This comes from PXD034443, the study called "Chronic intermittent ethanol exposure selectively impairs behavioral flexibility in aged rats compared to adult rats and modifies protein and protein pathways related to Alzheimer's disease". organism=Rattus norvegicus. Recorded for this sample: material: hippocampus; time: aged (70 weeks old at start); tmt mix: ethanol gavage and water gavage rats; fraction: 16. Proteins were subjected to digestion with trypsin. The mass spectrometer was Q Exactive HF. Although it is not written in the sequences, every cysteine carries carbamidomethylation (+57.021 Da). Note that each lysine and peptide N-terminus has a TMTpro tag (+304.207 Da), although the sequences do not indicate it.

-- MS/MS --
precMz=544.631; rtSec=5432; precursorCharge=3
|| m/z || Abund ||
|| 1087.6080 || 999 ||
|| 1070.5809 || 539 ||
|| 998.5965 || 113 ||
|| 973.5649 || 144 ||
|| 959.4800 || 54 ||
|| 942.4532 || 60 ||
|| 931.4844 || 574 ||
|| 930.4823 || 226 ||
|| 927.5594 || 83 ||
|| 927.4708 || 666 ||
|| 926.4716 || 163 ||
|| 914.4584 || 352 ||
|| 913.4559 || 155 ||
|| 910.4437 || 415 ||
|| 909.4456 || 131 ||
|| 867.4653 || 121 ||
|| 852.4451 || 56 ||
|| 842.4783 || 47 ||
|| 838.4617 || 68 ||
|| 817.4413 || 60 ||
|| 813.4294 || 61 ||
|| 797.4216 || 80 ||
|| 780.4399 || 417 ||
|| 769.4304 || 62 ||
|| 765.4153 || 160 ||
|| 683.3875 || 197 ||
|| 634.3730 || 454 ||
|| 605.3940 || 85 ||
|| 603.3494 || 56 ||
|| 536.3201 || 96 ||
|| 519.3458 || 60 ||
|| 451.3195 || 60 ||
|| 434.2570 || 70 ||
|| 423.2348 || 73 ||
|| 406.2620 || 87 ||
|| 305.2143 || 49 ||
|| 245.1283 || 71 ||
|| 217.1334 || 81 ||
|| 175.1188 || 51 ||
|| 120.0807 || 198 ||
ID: TIDMSPFLFTR
Reliability: almost certain
Mods: only the fixed ones | Calculated mass: 1630.8714 Da | Matched intensity: 35% | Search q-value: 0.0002 | Organism: Rattus norvegicus | Observed mass: 1630.871 Da | Order not shown by the fragments: F9-T10
Peak annotations: imm(F) 120.0807, y1 175.1188, cleaved tag 305.2143, b1 406.2620, y3 423.2348, b2 519.3458, y4 536.3201, b3 634.3730, y5 683.3875, b4 765.4153, y6 780.4399, b5 852.4451, y7 867.4653, b6-H2O 931.4844